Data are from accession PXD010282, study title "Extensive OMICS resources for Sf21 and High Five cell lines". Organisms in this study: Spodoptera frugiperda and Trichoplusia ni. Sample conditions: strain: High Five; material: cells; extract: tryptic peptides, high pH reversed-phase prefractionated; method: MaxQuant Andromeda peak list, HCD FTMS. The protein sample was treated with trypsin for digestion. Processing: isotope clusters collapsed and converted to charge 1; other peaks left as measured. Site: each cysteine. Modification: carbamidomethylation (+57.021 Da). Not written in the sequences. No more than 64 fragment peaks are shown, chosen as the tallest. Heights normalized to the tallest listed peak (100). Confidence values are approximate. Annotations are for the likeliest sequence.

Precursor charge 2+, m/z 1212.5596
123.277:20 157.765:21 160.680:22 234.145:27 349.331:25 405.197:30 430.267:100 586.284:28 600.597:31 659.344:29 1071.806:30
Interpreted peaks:
- y4, 430.267
- y2, 234.145
Proposed sequence: AM[Oxidation]PDLSLDESNVTDFDDIPVSK
Certainty: 60%